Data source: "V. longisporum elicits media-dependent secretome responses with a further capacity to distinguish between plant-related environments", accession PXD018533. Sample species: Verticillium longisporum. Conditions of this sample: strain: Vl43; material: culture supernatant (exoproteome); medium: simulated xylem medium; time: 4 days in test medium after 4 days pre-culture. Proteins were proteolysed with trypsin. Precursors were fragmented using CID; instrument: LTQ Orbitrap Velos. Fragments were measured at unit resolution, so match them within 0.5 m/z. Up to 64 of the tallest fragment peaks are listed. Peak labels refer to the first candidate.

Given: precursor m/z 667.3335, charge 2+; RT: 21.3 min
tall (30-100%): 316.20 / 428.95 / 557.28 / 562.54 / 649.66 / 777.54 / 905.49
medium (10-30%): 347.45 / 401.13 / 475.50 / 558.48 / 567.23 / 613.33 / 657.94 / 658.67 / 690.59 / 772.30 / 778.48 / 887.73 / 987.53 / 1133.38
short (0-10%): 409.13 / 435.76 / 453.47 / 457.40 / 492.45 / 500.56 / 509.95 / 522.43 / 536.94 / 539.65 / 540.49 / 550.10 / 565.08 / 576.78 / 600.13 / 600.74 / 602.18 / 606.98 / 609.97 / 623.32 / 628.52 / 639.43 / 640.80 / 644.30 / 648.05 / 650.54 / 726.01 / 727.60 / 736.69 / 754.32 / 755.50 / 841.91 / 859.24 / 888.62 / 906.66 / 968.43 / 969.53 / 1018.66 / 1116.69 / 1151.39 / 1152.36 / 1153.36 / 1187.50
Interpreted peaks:
- y3, 347.45
- y4, 475.50
- y5, 562.54
- y6, 690.59
- y7, 777.54
- y8, 905.49
- y8 2+, 453.47
- y9, 1018.66
- y9 2+, 509.95
- y10, 1133.38
- y10 2+, 567.23
- b3, 316.20
- b5, 557.28
- b6, 644.30
- b7, 772.30
- b9, 987.53
- b11, 1187.50
- y4-H2O, 457.40
- y10-NH3, 1116.69
- b7-H2O, 754.32
- b7-NH3, 755.50
- b9-H2O, 969.53
- a4, 401.13
- precursor-H2O 2+, 658.67
- y7 13C, 778.48
- y8 13C, 906.66
Peptide call: AEDLQSQSQSLK
Estimated confidence: high
Lower-ranked matches: none found
Calculated mass: 1332.6521 Da
Precursor mass error: +0.2 ppm
Matched intensity: 61%
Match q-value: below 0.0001
Organism: Verticillium longisporum
Precursor neutral mass: 1332.652 Da